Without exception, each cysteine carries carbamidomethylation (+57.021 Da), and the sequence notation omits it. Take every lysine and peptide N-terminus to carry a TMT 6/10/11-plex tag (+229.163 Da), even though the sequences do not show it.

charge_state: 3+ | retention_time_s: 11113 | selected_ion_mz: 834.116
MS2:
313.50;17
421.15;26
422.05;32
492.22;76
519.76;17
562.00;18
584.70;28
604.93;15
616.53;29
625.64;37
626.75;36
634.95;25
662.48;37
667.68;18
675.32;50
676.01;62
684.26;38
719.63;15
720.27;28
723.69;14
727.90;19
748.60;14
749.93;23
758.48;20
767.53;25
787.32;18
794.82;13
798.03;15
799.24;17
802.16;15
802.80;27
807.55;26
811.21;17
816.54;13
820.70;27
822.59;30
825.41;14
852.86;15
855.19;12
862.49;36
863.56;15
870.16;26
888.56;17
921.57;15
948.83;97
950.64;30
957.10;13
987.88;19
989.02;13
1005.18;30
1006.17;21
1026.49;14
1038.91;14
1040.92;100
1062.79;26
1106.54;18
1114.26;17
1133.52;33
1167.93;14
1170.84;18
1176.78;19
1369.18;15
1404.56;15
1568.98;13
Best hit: LGLVQQVAETVAEAQELAMN(+0.98)R
Assignment confidence: fairly confident, 85%
Elemental formula: C104[13C]4H183N28[15N]O36S
Intensity explained: 41%
Bond coverage: 9 of 20
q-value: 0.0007
Protein match: Narbonolide/10-deoxymethynolide synthase PikA1 (PAPYR_8948, A0ABQ8U9J5)
Position in protein: 6573-6593
Organism: Paratrimastix pyriformis
Measured neutral mass: 2499.326 Da
Residues whose order the peaks leave open: L1-V7, A8-E9, E13-A14, Q15-E16, M19-R21
Peak annotations:
y3	421.15
y4	492.22
b10^2	634.95
y12^2	667.68
b11-H2O^2	675.32
b11^2	684.26
b12^2	720.27
y14-H2O^2	758.48
y14^2	767.53
b14-H2O^2	811.21
y7	862.49
y7+i	863.56
b16^2	948.83
b7-NH3	950.64
b17^2	1005.18
b18^2	1040.92
y10	1133.52

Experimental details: The sample comes from Paratrimastix pyriformis. Protein cleavage by trypsin. Mass spectrometer: Orbitrap Fusion. Fragmentation method: CID. Expect fragment mass errors of up to 0.5 m/z.